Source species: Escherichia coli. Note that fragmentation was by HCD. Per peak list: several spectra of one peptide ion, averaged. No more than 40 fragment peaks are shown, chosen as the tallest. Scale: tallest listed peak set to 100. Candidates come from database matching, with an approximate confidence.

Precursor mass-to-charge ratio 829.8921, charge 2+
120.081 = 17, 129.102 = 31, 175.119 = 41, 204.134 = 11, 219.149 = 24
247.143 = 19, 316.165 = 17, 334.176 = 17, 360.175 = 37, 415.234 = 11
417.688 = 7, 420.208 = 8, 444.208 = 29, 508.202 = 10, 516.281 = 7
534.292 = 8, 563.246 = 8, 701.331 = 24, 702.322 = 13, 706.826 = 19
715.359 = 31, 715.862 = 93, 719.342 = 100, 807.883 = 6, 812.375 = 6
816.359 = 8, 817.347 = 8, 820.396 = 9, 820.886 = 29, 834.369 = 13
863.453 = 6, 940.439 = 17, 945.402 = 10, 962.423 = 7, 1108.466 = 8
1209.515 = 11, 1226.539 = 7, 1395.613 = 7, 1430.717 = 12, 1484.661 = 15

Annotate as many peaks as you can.
y1 +R at 175.119, y6 at 719.342, y7 +N(+0.98) at 834.369, y7++ at 417.688, y9 +GA at 962.423, y10++ +Y at 563.246, y11 +T at 1226.539, y13++ +SV at 706.826, b2 +FV at 247.143, b3 +S at 334.176, b5 +VT at 534.292, b9 at 940.439, b14 at 1484.661, y6-H2O at 701.331, y6-NH3 at 702.322, y7-H2O at 816.359, y7-NH3 at 817.347, y9-NH3 at 945.402, y10-NH3 at 1108.466, y11-NH3 at 1209.515, y13-NH3 at 1395.613, b3-H2O at 316.165, b4-H2O at 415.234, b5-H2O at 516.281, a2 at 219.149, precursor-H2O++ at 820.886, imm F at 120.081

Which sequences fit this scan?
FVSVTYGAN(+0.98)SGERDR
Conf.: secure

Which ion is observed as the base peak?
Ion: y6. m/z: 719.342. Corresponds to the last 6 residues (SGERDR), charge 1+.